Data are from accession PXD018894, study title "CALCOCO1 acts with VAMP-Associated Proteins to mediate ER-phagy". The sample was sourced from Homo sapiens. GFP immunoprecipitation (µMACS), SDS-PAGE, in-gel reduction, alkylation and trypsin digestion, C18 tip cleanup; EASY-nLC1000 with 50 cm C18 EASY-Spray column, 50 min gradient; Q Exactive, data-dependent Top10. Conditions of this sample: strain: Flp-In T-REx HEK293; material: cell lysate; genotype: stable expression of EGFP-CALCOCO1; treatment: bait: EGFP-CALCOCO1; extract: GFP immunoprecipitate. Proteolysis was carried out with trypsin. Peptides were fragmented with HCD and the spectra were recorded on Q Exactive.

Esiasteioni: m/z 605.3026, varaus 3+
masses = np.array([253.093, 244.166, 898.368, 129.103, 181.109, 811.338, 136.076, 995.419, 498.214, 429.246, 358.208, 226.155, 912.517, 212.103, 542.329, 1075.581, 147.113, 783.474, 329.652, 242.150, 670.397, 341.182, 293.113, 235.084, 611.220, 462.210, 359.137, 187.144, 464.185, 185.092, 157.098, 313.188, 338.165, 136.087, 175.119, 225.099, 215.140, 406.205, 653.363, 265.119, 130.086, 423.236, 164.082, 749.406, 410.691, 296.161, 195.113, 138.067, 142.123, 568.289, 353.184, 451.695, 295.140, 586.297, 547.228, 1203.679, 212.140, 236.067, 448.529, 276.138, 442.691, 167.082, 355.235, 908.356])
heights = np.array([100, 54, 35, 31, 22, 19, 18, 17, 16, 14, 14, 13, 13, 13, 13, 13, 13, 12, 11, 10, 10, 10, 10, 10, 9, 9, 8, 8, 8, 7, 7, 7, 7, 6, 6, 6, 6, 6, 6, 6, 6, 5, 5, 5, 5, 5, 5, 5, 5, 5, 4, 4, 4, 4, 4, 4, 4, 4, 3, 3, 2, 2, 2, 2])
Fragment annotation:
147.113 → y1 +K
244.166 → y2 +P
358.208 → y3 +N
429.246 → y4 +A
542.329 → y5 +L
783.474 → y7 +LQ
912.517 → y8 +E
1075.581 → y9 +Y
1203.679 → y10 +K
253.093 → b2 +HD
464.185 → b4 +PN
611.220 → b5 +M(+15.99)
451.695 → b7++ +KY
129.103 → y1-H2O
130.086 → y1-NH3
226.155 → y2-H2O
341.182 → y3-NH3
653.363 → y6-NH3
235.084 → b2-H2O
547.228 → b5-CH4SO
442.691 → b7-H2O++
225.099 → a2
212.103 → int PN
242.150 → int LQ
265.119 → int YE-CO
276.138 → int M(+15.99)K
293.113 → int YE
313.188 → int QLA
355.235 → int LQL
359.137 → int PNM(+15.99)
136.076 → Y immonium
Candidate: HDPNM(+15.99)KYELQLANPK [almost certain]
Calculated monoisotopic mass: 1812.8829 Da
Share of listed intensity explained: 62%
Bond coverage: 11 of 14
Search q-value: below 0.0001
Protein: Pre-mRNA-processing-splicing factor 8 (PRPF8, Q6P2Q9)
Taxon: Homo sapiens